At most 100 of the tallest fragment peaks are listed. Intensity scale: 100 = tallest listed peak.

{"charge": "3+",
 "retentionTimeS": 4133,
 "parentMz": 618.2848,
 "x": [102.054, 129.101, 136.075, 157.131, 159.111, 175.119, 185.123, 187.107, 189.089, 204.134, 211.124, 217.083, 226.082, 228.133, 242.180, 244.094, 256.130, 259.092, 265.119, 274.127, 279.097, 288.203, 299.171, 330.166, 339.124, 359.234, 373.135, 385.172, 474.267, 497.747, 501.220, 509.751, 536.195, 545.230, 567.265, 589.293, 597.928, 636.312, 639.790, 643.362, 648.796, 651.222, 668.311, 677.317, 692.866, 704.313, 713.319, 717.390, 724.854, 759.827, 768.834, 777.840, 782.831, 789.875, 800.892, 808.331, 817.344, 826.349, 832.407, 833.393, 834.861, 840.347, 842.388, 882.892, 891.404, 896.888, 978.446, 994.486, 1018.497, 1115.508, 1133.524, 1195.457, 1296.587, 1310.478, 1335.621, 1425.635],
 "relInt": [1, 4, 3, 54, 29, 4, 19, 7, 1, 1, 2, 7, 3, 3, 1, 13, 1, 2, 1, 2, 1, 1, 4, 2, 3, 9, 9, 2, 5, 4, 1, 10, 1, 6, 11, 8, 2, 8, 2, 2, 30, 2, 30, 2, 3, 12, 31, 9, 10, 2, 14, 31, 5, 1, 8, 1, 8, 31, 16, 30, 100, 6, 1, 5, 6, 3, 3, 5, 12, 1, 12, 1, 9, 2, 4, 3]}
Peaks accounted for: nothing assigned
Putative IDs: not identified
Neutral mass: 1851.833 Da

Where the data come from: In terms of species, the sample is from Paramecium triaurelia. The sample: strain: 51; material: whole cells; time: about 1.5 h before onset of autogamy; extract: anti-FLAG immunoprecipitation. Proteins were digested with trypsin. MS instrument: LTQ Orbitrap Elite.